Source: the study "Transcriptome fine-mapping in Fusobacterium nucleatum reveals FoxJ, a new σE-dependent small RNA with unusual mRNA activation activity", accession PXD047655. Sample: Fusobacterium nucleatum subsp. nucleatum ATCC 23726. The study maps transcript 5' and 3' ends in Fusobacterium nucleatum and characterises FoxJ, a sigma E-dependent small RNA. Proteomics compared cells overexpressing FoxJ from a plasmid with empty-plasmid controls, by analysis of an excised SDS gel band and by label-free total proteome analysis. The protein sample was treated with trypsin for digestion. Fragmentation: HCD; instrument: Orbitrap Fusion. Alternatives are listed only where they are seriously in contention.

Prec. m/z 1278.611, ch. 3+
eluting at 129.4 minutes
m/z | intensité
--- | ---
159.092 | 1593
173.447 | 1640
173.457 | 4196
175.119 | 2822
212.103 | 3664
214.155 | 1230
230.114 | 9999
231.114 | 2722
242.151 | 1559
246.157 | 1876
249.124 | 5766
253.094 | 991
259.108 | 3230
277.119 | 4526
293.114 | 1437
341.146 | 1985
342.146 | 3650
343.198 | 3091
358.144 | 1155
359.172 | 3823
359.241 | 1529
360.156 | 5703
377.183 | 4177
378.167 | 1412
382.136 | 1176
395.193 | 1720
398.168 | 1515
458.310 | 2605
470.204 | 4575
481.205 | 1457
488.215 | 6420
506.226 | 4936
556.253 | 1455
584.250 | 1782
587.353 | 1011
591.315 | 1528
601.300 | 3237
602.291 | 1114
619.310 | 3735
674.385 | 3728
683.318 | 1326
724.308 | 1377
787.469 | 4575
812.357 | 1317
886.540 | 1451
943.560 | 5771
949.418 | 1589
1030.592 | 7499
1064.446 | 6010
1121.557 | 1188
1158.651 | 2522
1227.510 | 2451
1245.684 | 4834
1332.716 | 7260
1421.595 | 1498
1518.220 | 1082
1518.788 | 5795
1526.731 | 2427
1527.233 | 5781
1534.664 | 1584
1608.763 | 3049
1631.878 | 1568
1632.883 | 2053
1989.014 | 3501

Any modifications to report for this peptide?
Modifications to report: none.

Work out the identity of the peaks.
175.119 -> y1 +R; 246.157 -> y2 +A; 359.241 -> y3 +I; 458.310 -> y4 +V; 587.353 -> y5 +E; 674.385 -> y6 +S; 787.469 -> y7 +L; 886.540 -> y8 +V; 943.560 -> y9 +G; 1030.592 -> y10 +S; 1158.651 -> y11 +Q; 1245.684 -> y12 +S; 1332.716 -> y13 +S; 1518.788 -> y14 +W; 1631.878 -> y15 +I; 1989.014 -> y18 +PME; 1526.731 -> y27++; 277.119 -> b2 +EF; 378.167 -> b3 +T; 506.226 -> b4 +Q; 619.310 -> b5 +I; 1518.220 -> y27-NH3++; 259.108 -> b2-H2O; 360.156 -> b3-H2O; 488.215 -> b4-H2O; 601.300 -> b5-H2O; 249.124 -> a2; 591.315 -> a5; 212.103 -> int(PN); 214.155 -> int(QI-CO); 230.114 -> int(TQ); 242.151 -> int(QI); 253.094 -> int(HD); 341.146 -> int(PNE); 343.198 -> int(TQI); 358.144 -> int(PME); 359.172 -> int(FTQ-H2O); 377.183 -> int(FTQ); 382.136 -> int(EHD); 398.168 -> int(PNEG); 481.205 -> int(VEHD); 584.250 -> int(PNEGW); 683.318 -> int(PNEGWV); 159.092 -> imm. W; 1527.233 -> y27++ M+1; 1632.883 -> y15 M+1

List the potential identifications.
EFTQIYPNEGWVEHDPMEIWSSQSGVLSEVIAR (prob. 99%)

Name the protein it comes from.
Glycerol kinase (glpK, Q8RHZ9), residues 32 to 64.

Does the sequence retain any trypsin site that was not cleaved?
Count: 0.

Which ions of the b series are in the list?
b2, b3, b4 and b5.